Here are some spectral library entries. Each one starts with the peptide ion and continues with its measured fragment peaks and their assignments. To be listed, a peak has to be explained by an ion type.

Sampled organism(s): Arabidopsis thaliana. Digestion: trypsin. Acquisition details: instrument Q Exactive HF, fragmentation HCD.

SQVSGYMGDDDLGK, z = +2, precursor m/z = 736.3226
129.102   0.047 [y_1-H2O]
136.075   0.066 [imm(Y)]
147.113   0.019 [y_1]
187.107   0.050 [y_2-NH3]
188.103   0.037 [a_2]
199.071   0.086 [b_2-NH3]
204.134   0.075 [y_2]
216.098   1.000 [b_2]
267.116   0.052 [int YM-CO]
295.112   0.058 [int YM]
298.139   0.018 [b_3-NH3]
308.125   0.032 [int SGY]
315.167   0.204 [b_3]
317.220   0.072 [y_3]
402.198   0.030 [b_4]
432.249   0.067 [y_4]
459.222   0.015 [b_5]
547.271   0.051 [y_5]
604.274   0.015 [b_6-H2O]
622.281   0.016 [b_6]
662.299   0.013 [y_6]
701.308   0.011 [y_7-H2O]
719.322   0.193 [y_7]
850.362   0.198 [y_8]
1013.426   0.091 [y_9]
1070.450   0.168 [y_10]
1157.479   0.463 [y_11]
1256.546   0.239 [y_12]
ID confidence: 0.99